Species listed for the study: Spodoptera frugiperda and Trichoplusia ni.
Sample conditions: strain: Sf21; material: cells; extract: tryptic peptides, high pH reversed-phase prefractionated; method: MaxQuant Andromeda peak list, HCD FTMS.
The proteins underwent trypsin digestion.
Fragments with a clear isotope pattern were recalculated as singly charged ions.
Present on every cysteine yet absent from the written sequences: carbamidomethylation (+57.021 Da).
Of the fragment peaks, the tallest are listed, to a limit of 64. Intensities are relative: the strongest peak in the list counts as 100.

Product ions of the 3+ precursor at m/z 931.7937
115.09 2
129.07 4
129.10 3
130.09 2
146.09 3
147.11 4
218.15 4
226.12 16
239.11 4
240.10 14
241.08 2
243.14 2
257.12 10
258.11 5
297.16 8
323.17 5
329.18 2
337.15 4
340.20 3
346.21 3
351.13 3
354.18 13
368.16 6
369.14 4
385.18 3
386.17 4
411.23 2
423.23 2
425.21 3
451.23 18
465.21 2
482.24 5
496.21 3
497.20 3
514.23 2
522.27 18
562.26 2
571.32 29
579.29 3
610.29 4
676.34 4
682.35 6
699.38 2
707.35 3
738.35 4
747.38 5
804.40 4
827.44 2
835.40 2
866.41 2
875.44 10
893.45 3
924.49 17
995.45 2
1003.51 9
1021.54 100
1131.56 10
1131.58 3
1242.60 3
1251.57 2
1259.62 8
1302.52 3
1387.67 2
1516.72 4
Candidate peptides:
  APQPQPQQQQQQEQQPPQQPQQAK	confident, 99%
PTMs: none; Formula: C117H185N39O41; Theoretical neutral mass: 2792.3590 Da; Error: +0.1 ppm; Matched intensity: 82%; Bond coverage: 16 of 23; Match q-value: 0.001; Source protein: SFRICE_004647 (LOC118263282, A0A2H1WRS1); Protein's organism: Spodoptera frugiperda; Neutral mass: 2792.359 Da; Order not shown by the fragments: A1-Q3, P4-Q5, P6-Q7, P20-Q21
Marked peaks: 129.10 y(1)-H2O, 130.09 y(1)-NH3, 147.11 y(1), 218.15 y(2), 226.12 int(PQ), 240.10 int(QE-H2O), 257.12 int(QQ), 258.11 int(QE), 297.16 b(3), 323.17 int(PQP), 329.18 y(3)-NH3, 346.21 y(3), 354.18 int(QPQ), 368.16 int(QQE-H2O), 385.18 int(QQQ), 386.17 int(QQE), 425.21 int(PQQA), 451.23 int(PQPQ), 482.24 int(QPQQ), 514.23 int(QQQE), 522.27 b(5), 571.32 y(5), 579.29 int(PQPQQ), 610.29 int(PQQQQ), 676.34 int(PQPQPQ), 682.35 y(6)-NH3, 699.38 y(6), 707.35 int(PQPQQQ), 738.35 int(PQQQQQ), 747.38 b(7), 827.44 y(7), 875.44 b(8), 924.49 y(8), 1021.54 y(9), 1131.56 b(10), 1259.62 b(11), 1387.67 b(12), 1516.72 b(13)